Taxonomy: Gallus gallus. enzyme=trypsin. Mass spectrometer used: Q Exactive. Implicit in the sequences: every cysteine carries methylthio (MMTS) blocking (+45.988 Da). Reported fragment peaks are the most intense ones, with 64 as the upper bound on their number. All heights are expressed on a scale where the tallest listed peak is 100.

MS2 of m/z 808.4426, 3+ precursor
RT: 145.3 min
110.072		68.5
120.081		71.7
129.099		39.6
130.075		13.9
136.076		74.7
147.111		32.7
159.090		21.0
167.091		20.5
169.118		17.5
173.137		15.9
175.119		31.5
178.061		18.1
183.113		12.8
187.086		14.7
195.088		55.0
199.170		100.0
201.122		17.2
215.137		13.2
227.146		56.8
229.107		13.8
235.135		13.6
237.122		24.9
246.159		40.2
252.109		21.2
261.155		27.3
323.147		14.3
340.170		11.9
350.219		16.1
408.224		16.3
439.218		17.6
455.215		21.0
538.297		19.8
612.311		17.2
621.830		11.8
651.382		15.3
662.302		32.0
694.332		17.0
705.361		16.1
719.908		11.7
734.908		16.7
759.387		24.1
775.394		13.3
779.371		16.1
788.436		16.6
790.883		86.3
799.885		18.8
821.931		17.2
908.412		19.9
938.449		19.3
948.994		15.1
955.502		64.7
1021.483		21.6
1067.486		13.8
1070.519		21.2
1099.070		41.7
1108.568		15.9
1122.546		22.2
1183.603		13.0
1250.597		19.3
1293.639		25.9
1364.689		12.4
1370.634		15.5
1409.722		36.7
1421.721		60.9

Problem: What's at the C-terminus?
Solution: K, that is, lysine.

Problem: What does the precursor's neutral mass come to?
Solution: (m/z − 1.00728) × 3 = 2422.306 Da.

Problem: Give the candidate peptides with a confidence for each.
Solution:
- LLSTIHVLHPEIDPVFGFFNK [high, 99%]

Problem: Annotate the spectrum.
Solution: 110.072 imm H, 120.081 imm F, 147.111 y1, 261.155 y2, 350.219 internal IHV, 408.224 y3, 455.215 internal PEID, 612.311 y5, 705.361 y12(2+), 734.908 b13(2+), 759.387 y6, 821.931 y14-17(2+), 955.502 y8, 1070.519 y9, 1099.070 y19(2+), 1183.603 y10, 1409.722 y12
Apparently also in the isolation window: GHGAGGASILTFWDAR [z=2] - 175.119 y1, 195.088 b2, 252.109 b3, 323.147 b4, 694.332 y5, 1108.568 y9, 1364.689 y13, 1421.721 y14